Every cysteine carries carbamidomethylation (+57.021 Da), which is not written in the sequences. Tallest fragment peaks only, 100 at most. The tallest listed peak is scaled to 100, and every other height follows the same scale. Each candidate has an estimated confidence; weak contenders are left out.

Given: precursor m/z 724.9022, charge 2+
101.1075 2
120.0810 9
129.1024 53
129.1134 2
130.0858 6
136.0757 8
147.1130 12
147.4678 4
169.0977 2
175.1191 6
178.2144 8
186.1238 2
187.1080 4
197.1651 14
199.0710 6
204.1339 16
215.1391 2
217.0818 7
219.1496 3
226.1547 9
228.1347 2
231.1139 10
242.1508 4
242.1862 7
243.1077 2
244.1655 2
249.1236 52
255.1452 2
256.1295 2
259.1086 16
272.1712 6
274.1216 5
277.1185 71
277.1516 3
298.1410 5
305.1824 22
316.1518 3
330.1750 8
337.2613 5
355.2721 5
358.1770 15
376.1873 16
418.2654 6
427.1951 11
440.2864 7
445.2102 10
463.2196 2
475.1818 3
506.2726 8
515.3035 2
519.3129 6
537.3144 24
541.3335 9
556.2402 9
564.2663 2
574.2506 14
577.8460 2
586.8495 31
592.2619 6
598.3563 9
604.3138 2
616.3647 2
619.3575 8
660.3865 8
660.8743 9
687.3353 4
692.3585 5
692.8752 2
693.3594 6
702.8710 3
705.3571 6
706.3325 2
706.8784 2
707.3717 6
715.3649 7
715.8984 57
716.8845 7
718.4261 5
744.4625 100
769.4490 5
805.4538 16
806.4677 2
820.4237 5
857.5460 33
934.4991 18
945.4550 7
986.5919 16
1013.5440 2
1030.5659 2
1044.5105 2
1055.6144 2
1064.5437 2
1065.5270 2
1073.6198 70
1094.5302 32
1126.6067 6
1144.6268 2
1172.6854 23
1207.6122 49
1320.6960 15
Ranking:
1) EFVSELPKTITGK - 0.99
Modifications: none | Calculated mass: 1447.7922 Da | Error: -1.7 ppm | Matched intensity: 68% | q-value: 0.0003
Fragment annotation:
K immonium	101.1075
F immonium	120.0810
y_1-H2O	129.1024
y_1-NH3	130.0858
y_1	147.1130
y_2-H2O	186.1238
y_2-NH3	187.1080
SE-H2O internal	199.0710
y_2	204.1339
TI internal	215.1391
SE internal	217.0818
PK internal	226.1547
a_2	249.1236
b_2-H2O	259.1086
b_2	277.1185
VSE-H2O internal	298.1410
y_3	305.1824
VSE internal	316.1518
b_3-H2O	358.1770
b_3	376.1873
y_4	418.2654
LPKT internal	440.2864
b_4-H2O	445.2102
b_4	463.2196
y_5	519.3129
y_10++	537.3144
PKTIT internal	541.3335
a_5	564.2663
b_5-H2O	574.2506
y_11-H2O++	577.8460
y_11++	586.8495
b_5	592.2619
PKTITG internal	598.3563
y_12++	660.3865
b_6-H2O	687.3353
precursor-H2O++	715.8984
y_7	744.4625
y_8	857.5460
y_9	986.5919
y_10-H2O	1055.6144
y_10	1073.6198
b_10-H2O	1126.6067
b_10	1144.6268
y_11	1172.6854

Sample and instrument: Conditions of this sample: run type: standard; material: synthetic tryptic peptide pool. Tandem mass spectra were obtained on Orbitrap Fusion ETD by means of HCD fragmentation. The peptides are synthetic standards.